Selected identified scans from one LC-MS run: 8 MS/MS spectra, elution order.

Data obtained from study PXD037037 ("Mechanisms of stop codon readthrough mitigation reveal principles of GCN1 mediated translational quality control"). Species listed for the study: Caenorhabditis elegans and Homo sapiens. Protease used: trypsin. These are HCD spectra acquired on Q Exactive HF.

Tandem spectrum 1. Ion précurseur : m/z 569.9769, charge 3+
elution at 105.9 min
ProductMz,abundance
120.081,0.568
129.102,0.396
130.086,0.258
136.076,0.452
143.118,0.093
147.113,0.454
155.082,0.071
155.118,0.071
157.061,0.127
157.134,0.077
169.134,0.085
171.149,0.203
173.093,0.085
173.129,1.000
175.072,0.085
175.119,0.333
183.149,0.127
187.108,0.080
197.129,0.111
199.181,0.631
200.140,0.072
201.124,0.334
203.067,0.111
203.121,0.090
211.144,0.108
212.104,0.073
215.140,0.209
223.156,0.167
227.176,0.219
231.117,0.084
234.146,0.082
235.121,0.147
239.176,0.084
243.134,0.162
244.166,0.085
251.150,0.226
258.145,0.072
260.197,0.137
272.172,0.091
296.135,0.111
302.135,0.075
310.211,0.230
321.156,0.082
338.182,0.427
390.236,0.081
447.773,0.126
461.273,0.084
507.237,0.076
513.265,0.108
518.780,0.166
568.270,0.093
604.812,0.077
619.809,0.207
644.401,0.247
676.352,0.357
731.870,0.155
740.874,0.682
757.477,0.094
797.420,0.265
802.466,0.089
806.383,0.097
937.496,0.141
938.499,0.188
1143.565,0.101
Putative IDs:
  LLELSDRVNVTEYR at M+1 0.99
Calculated mass: 1705.8999 Da
Assignments:
- 136.076: immonium Y
- 175.119: y(1)
- 199.181: a(2)
- 227.176: b(2)
- 321.156: y(2)-NH3
- 338.182: y(2)
- 518.780: y(8)(2+)
- 568.270: y(4)
- 619.809: y(10)(2+)
- 676.352: y(11)(2+)
- 731.870: y(12)-H2O(2+)
- 740.874: y(12)(2+)
- 797.420: y(13)(2+)

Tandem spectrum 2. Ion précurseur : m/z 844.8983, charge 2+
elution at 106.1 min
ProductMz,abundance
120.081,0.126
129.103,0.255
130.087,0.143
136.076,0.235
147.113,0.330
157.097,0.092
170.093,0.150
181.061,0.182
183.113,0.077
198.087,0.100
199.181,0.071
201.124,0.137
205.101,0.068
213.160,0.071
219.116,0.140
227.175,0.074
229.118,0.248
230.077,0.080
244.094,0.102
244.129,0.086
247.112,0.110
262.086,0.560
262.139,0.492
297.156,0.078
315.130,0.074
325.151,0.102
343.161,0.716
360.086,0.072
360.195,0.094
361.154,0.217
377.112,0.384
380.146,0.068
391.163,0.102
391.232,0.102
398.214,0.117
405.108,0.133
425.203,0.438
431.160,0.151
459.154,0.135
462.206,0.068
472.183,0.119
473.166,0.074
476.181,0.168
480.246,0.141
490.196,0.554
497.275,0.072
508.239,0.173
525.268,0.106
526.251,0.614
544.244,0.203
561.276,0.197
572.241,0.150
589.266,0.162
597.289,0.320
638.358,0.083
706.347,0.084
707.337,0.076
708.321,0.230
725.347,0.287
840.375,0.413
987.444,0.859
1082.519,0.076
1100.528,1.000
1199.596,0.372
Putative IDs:
  LN[+0.9840]NM[+15.9949]VLFDQATYDK 0.98
Calculated mass: 1687.7763 Da
Assignments:
- 120.081: immonium F
- 129.103: y(1)-H2O
- 130.087: y(1)-NH3
- 136.076: immonium Y
- 147.113: y(1)
- 201.124: a(2)
- 213.160: internal-VL
- 219.116: internal-M[+15.9949]V-CO
- 229.118: b(2)
- 230.077: internal-N[+0.9840]N
- 244.094: internal-DQ
- 244.129: y(2)-H2O
- 247.112: internal-M[+15.9949]V
- 262.086: internal-NM[+15.9949]
- 262.139: y(2)
- 315.130: internal-DQA
- 325.151: b(3)-H2O
- 343.161: b(3)
- 360.195: internal-M[+15.9949]VL
- 361.154: internal-NM[+15.9949]V
- 377.112: internal-N[+0.9840]NM[+15.9949]
- 380.146: internal-TYD
- 391.163: internal-FDQ
- 425.203: y(3)
- 472.183: b(4)-H2O
- 473.166: b(4)-NH3
- 476.181: internal-N[+0.9840]NM[+15.9949]V
- 490.196: b(4)
- 508.239: y(4)-H2O
- 525.268: b(5)-CH4SO
- 526.251: y(4)
- 572.241: b(5)-NH3
- 589.266: b(5)
- 597.289: y(5)
- 707.337: y(6)-H2O
- 708.321: y(6)-NH3
- 725.347: y(6)
- 840.375: y(7)
- 987.444: y(8)
- 1082.519: y(9)-H2O
- 1100.528: y(9)
- 1199.596: y(10)

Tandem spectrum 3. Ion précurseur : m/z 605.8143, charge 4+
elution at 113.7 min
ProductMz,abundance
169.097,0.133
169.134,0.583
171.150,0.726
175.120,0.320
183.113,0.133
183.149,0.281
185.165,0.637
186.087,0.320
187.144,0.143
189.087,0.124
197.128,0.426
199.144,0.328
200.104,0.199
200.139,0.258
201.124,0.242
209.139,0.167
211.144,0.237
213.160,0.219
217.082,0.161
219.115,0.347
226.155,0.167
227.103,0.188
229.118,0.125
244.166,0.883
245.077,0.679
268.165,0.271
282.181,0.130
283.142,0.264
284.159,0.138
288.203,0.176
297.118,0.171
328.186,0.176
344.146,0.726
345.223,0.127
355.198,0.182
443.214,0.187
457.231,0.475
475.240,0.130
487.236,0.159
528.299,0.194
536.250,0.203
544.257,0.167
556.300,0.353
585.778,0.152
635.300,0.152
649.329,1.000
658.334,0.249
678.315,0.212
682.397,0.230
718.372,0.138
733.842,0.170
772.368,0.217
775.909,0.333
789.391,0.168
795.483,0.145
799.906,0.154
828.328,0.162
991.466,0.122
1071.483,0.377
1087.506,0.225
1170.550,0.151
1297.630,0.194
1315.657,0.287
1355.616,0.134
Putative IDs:
  LVDEVIPVAQGQVGNQHFDEPK at M+1 0.90
Calculated mass: 2418.2179 Da
Assignments:
- 185.165: a(2)
- 213.160: b(2)
- 226.155: y(2)-H2O
- 244.166: y(2)
- 268.165: internal-PVA
- 328.186: b(3)
- 344.146: internal-VDE
- 355.198: y(3)-H2O
- 443.214: internal-VDEV
- 457.231: b(4)
- 528.299: a(5)
- 536.250: y(9)(2+)
- 556.300: b(5)
- 585.778: y(10)(2+)
- 635.300: y(5)
- 678.315: y(12)(2+)
- 733.842: y(13)-NH3(2+)
- 772.368: y(6)
- 1071.483: y(9)
- 1170.550: y(10)
- 1355.616: y(12)

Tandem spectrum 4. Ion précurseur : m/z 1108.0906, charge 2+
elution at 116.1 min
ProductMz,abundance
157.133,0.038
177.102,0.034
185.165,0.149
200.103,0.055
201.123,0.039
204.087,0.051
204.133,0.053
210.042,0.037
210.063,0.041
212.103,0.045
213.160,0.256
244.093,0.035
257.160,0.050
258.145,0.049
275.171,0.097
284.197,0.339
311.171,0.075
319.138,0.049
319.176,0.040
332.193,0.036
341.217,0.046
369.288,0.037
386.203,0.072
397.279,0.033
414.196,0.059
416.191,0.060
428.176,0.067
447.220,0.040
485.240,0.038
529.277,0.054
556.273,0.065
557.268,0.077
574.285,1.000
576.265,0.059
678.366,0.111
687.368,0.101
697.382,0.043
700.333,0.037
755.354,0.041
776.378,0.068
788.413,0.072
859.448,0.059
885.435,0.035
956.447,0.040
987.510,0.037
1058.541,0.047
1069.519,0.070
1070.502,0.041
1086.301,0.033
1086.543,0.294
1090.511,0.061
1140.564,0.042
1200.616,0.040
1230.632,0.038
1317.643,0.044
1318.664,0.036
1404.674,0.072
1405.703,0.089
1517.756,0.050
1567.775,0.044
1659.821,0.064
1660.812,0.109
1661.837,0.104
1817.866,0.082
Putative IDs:
  VIAIGN[+0.9840]GAISSTAAQATIPSDQK at M+1 0.90
Calculated mass: 2213.1539 Da
Assignments:
- 185.165: a(2)
- 200.103: internal-AQ
- 201.123: internal-IS
- 213.160: b(2)
- 244.093: internal-DQ
- 257.160: y(2)-H2O
- 258.145: y(2)-NH3
- 275.171: y(2)
- 284.197: b(3)
- 369.288: a(4)
- 397.279: b(4)
- 428.176: internal-PSDQ
- 556.273: y(5)-H2O
- 557.268: y(5)-NH3
- 574.285: y(5)
- 687.368: y(6)
- 697.382: b(8)
- 788.413: y(7)
- 859.448: y(8)
- 987.510: y(9)
- 1058.541: y(10)
- 1230.632: y(12)
- 1317.643: y(13)
- 1404.674: y(14)
- 1517.756: y(15)
- 1817.866: y(19)

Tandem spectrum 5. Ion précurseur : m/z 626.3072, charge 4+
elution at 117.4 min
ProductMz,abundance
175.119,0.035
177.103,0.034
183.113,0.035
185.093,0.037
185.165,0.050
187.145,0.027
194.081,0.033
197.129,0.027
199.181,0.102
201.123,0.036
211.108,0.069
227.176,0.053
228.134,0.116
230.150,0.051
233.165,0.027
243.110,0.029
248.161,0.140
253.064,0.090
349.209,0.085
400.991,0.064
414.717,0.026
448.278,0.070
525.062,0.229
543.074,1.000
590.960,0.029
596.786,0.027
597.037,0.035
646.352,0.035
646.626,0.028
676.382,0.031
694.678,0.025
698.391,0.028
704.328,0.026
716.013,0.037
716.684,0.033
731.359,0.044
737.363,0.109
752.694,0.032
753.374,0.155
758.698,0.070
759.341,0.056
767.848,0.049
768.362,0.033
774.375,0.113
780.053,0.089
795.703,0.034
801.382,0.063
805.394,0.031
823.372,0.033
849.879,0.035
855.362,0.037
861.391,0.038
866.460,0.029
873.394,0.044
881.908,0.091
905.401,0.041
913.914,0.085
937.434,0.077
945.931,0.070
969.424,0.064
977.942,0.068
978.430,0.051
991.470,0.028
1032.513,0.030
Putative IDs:
  VQQLM[+15.9949]DRFERDFEDLDVTTK at M+1 0.90
Calculated mass: 2500.1904 Da
Assignments:
- 211.108: b(2)-NH3
- 228.134: b(2)
- 230.150: y(2)-H2O
- 248.161: y(2)
- 349.209: y(3)
- 448.278: y(4)
- 590.960: y(14)(3+)
- 676.382: y(6)
- 716.013: y(17)(3+)
- 758.698: y(18)(3+)
- 801.382: y(19)(3+)

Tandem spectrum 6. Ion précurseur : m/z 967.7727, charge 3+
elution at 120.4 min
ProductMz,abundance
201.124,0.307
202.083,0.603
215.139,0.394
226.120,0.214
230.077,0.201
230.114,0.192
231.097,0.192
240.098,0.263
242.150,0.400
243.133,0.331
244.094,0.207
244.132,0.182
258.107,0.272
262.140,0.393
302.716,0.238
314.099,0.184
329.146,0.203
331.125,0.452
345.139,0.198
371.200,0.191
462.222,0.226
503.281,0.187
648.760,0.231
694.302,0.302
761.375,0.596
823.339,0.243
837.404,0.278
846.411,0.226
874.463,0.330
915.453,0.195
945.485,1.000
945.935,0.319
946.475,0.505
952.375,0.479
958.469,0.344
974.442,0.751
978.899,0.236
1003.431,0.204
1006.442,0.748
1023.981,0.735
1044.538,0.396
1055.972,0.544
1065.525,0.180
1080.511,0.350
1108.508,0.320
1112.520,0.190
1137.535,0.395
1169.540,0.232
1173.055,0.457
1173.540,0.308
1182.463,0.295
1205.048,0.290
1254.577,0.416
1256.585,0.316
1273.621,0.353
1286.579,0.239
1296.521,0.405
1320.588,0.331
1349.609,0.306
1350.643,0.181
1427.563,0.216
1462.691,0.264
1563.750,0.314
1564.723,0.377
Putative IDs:
  NREFM[+15.9949]EETENMSIDNVAIEEQIDK at M+1 0.99
Calculated mass: 2899.2852 Da
Assignments:
- 244.132: y(2)-H2O
- 262.140: y(2)
- 329.146: internal-DNV
- 345.139: internal-TEN
- 503.281: y(4)
- 648.760: b(10)(2+)
- 694.302: b(5)
- 761.375: y(6)
- 823.339: b(6)
- 874.463: y(7)
- 945.485: y(8)
- 952.375: b(7)
- 1044.538: y(9)
- 1182.463: b(9)
- 1256.585: y(11)-NH3
- 1273.621: y(11)
- 1296.521: b(10)
- 1427.563: b(11)

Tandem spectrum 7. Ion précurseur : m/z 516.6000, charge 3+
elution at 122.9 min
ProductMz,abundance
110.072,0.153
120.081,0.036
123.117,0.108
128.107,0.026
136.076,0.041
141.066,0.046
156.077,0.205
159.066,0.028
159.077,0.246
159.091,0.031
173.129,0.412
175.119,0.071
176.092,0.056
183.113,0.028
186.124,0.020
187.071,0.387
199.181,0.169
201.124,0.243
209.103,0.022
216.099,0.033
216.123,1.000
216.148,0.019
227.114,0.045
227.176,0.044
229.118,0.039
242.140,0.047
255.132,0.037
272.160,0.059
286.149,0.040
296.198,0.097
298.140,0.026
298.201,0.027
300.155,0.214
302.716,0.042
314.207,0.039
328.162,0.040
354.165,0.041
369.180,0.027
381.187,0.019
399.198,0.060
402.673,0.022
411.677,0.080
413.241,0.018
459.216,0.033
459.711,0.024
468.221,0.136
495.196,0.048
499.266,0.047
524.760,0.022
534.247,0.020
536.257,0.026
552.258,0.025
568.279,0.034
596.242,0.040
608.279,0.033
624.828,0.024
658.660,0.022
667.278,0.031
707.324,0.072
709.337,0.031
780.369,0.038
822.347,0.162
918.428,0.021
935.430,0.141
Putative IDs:
  DALLSIIN[+0.9840]GNHATAH 0.99
Calculated mass: 1546.7740 Da
Assignments:
- 110.072: immonium H
- 156.077: y(1)
- 159.077: a(2)
- 173.129: internal-LS-CO
- 183.113: internal-LS-H2O
- 187.071: b(2)
- 199.181: internal-LL-CO
- 201.124: internal-LS
- 209.103: y(2)-H2O
- 227.114: y(2)
- 227.176: internal-LL
- 229.118: internal-IN[+0.9840]
- 272.160: a(3)
- 296.198: internal-LLS-H2O
- 300.155: b(3)
- 314.207: internal-LLS
- 328.162: y(3)
- 354.165: y(7)(2+)
- 381.187: y(4)-H2O
- 399.198: y(4)
- 402.673: y(8)-H2O(2+)
- 411.677: y(8)(2+)
- 413.241: b(4)
- 459.216: y(9)-H2O(2+)
- 459.711: y(9)-NH3(2+)
- 468.221: y(9)(2+)
- 524.760: y(10)(2+)
- 536.257: y(5)
- 568.279: y(11)(2+)
- 624.828: y(12)(2+)
- 707.324: y(7)
- 822.347: y(8)
- 935.430: y(9)

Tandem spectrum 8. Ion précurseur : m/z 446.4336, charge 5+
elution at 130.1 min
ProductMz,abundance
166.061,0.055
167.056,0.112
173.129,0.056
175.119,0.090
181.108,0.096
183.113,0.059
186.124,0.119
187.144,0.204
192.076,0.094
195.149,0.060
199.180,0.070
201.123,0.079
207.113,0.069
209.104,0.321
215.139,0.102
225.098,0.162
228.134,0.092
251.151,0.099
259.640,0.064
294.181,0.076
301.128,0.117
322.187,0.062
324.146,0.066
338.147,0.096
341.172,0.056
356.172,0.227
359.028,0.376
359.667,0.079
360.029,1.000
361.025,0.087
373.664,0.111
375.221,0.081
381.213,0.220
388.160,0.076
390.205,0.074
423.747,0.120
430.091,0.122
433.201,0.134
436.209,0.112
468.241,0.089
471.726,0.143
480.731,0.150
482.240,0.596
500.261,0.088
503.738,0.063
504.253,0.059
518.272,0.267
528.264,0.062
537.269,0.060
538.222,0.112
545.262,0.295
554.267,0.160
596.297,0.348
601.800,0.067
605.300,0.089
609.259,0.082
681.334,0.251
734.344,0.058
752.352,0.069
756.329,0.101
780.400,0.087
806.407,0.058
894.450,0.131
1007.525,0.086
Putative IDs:
  FAHIDGDHLTLLNVYHSFK at M+1 0.99
Calculated mass: 2226.1222 Da
Assignments:
- 259.640: y(4)(2+)
- 294.181: y(2)
- 322.187: internal-AHI
- 341.172: y(5)(2+)
- 356.172: b(3)
- 381.213: y(3)
- 388.160: internal-YHS
- 500.261: y(4)-H2O
- 503.738: b(9)(2+)
- 518.272: y(4)
- 545.262: b(10)-H2O(2+)
- 554.267: b(10)(2+)
- 601.800: b(11)-H2O(2+)
- 681.334: y(5)
- 756.329: b(7)
- 780.400: y(6)
- 894.450: y(7)
- 1007.525: y(8)